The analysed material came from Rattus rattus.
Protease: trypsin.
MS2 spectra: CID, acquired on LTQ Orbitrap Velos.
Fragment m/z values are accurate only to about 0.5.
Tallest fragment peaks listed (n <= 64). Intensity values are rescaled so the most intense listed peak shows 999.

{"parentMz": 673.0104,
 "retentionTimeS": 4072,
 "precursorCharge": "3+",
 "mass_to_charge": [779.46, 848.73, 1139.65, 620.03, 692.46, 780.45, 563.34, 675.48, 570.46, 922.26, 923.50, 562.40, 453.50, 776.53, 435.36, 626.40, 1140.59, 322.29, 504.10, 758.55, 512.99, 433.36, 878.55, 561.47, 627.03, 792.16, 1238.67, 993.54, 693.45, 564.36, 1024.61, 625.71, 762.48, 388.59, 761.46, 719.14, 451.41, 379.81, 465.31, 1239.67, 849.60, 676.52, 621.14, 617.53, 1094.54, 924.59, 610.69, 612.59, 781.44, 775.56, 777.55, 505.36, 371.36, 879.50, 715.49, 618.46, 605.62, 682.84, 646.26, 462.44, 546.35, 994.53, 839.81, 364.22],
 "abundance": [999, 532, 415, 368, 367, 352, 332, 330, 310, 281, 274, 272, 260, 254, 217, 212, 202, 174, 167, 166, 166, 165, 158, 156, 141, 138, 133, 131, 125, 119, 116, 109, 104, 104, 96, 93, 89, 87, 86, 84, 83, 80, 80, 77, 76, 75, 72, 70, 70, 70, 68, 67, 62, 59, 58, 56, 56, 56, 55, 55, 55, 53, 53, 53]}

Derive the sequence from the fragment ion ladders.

For the precursor at m/z 673.0104 in charge state 3+, the neutral mass is 2016.009 Da.

From a start of water plus a proton (19.018), the y ions read from the C-terminal end:
y2 322.29: +303.27 = tentatively F + R, or M(+15.99) + R, order unknown
y3 435.36: +113.07 = L/I
y4 563.34: +127.98 = Q
y5 692.46: +129.12 = E
y6 779.46: +87.00 = S
y7 878.55: +99.09 = V
y8 993.54: +114.99 = D
y9 1094.54: +101.00 = T
Taking the last y ion from MH+ leaves 922.48 = tentatively K(+304.21) + W, after taking off the terminal +304.21, order unknown

From the N-terminus, the b series, with one proton (1.007) as its origin:
b1 433.36: +432.35 = Q with the terminal +304.21
b2 562.40: +129.04 = E
b3 675.48: +113.08 = L/I
b4 776.53: +101.05 = T
b6 1024.61: +248.08 = tentatively F + T, or M(+15.99) + T, order unknown
b7 1139.65: +115.04 = D
b8 1238.67: +99.02 = V

Across the two ladders, b 776.53 to the complement of y 1094.54: 146.95 = F

Partial sequence: (+304.21)-QELTFTDVSEQL[303.27 Da]. L stands for leucine or isoleucine, which have the same mass.

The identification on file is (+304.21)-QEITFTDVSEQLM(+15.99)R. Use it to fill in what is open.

303.27 = M(+15.99)R (calculated 303.137)
Peptide mass: 2016.014 Da (calculated).

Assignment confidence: 99%
Ion assignments:
322.29	y2
435.36	y3
563.34	y4
692.46	y5
779.46	y6
878.55	y7
993.54	y8
1094.54	y9
433.36	b1
562.40	b2
675.48	b3
776.53	b4
1024.61	b6
512.99	b6 2+
1139.65	b7
570.46	b7 2+
1238.67	b8
620.03	b8 2+
792.16	b11 2+
848.73	b12 2+
922.26	b13 2+
546.35	y4-NH3
761.46	y6-H2O
762.48	y6-NH3
758.55	b4-H2O
561.47	b7-H2O 2+
719.14	b10-H2O 2+
564.36	y4 iso1
676.52	b3 iso1
693.45	y5 iso1
777.55	b4 iso1
780.45	y6 iso1
879.50	y7 iso1
994.53	y8 iso1
1140.59	b7 iso1
1239.67	b8 iso1